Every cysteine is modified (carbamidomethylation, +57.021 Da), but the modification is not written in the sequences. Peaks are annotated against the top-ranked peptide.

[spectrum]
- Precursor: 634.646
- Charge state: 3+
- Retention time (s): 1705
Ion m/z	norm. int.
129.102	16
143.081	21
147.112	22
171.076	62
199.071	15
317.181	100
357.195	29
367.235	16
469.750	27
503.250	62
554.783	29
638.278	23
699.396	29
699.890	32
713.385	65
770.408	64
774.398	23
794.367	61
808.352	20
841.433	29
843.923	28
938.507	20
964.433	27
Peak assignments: [(147.112, "y1 +K"), (317.181, "y3 +P(+15.99)G"), (503.250, "y5 +GE"), (713.385, "y7 +PL"), (357.195, "y7++"), (770.408, "y8 +G"), (841.433, "y9 +A"), (938.507, "y10 +P"), (469.750, "y10++"), (554.783, "y12++ +P(+15.99)G"), (794.367, "b9"), (964.433, "b11 +P(+15.99)G"), (129.102, "a2"), (143.081, "internal GP(+15.99)-CO"), (171.076, "internal GP(+15.99)")]
Leading candidate: VGP(+15.99)P(+15.99)GP(+15.99)P(+15.99)GAP(+15.99)GPAGPLGEP(+15.99)GK
Estimated probability: 35%
Could also be: nothing close

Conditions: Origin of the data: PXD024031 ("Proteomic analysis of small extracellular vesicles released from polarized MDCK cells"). The biological material was derived from Canis lupus familiaris. Conditions of this sample: strain: MDCK; material: small extracellular vesicles (100,000 g pellet) from conditioned medium; medium: culture medium without fetal bovine serum. enzyme=trypsin. What were the spectra measured on? Q Exactive.